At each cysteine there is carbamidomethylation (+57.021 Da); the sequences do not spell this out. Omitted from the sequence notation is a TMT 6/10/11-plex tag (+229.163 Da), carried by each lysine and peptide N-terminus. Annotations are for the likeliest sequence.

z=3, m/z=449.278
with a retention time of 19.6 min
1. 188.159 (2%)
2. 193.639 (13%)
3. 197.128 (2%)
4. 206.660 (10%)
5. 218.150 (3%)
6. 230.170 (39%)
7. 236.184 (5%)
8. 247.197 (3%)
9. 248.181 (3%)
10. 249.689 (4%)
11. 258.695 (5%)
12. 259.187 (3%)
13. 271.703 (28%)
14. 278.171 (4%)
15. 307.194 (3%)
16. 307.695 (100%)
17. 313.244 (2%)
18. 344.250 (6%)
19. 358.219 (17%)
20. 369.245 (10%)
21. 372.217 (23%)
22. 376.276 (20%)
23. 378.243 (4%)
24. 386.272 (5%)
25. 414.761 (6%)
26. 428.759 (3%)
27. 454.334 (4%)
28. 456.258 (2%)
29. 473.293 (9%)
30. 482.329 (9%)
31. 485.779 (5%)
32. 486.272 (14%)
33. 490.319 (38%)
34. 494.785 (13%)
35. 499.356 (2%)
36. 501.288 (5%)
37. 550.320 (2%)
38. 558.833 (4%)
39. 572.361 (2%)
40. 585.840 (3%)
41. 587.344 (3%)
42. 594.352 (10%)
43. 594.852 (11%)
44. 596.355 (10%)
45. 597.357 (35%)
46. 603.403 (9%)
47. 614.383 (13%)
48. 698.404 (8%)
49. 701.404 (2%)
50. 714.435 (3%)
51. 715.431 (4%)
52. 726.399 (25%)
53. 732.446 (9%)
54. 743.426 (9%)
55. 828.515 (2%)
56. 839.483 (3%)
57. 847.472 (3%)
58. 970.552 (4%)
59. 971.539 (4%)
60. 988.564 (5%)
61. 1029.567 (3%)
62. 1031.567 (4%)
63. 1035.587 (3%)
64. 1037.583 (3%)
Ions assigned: 193.639 b1^2+; 230.170 whole tag; 307.695 b3^2+; 372.217 b4^2+; 376.276 y1; 386.272 b1; 428.759 b5^2+; 473.293 y2-NH3; 482.329 b2-NH3; 485.779 b6^2+; 490.319 y2; 499.356 b2; 597.357 b3-NH3; 603.403 y3; 614.383 b3; 714.435 y4-H2O; 715.431 a4; 726.399 b4-NH3; 732.446 y4; 743.426 b4; 839.483 b5-NH3; 847.472 y5; 970.552 b6
Top candidate: RIDEINK
How sure: almost certain
Modifications: only the fixed ones
Molecular formula: C53[13C]8H106N14[15N]2O17
Calculated mass: 1344.8131 Da
Share of listed intensity explained: 62%
Neutral mass: 1344.812 Da

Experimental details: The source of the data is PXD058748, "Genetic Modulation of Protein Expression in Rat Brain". The biological material was derived from Rattus norvegicus. Recorded for this sample: material: whole brain. The digest was prepared with trypsin. The instrument in this experiment was Orbitrap Fusion; ions were fragmented by HCD.